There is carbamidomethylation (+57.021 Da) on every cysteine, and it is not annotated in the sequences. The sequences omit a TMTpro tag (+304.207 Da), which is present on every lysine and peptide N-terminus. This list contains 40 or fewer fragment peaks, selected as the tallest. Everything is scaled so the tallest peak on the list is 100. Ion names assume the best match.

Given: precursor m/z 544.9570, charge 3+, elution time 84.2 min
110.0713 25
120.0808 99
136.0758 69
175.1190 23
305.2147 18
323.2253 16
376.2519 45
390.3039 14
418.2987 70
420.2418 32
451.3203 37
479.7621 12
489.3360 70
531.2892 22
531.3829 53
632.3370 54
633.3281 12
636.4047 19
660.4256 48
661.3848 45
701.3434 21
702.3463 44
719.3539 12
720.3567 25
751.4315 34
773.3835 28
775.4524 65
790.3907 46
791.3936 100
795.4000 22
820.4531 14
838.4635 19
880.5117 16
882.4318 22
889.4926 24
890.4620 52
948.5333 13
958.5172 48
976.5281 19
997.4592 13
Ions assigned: 120.0808 is immonium F; 136.0758 is immonium Y; 175.1190 is y1; 305.2147 is intact tag; 376.2519 is b1; 489.3360 is b2; 531.2892 is y4; 632.3370 is y5; 636.4047 is b3; 751.4315 is b4; 795.4000 is y6; 820.4531 is b5-H2O; 838.4635 is b5; 882.4318 is y7; 997.4592 is y8
Candidates, best first: {"ALFDSYTNLER": "very high"}
PTMs: only the fixed ones
Calculated monoisotopic mass: 1631.8480 Da
Mass error: +0.7 ppm
Explained intensity: 38%
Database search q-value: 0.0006
Precursor neutral mass: 1631.849 Da

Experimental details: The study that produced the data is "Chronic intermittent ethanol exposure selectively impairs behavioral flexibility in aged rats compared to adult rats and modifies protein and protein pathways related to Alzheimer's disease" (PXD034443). Sample from Rattus norvegicus. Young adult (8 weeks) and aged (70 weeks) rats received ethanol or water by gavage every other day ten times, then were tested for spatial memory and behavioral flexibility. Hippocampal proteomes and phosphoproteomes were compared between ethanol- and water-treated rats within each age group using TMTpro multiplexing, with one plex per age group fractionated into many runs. Experimental condition: material: hippocampus; time: young adult (8 weeks old at start); tmt mix: ethanol gavage and water gavage rats; fraction: 4. Protease: trypsin. MS instrument: Q Exactive HF.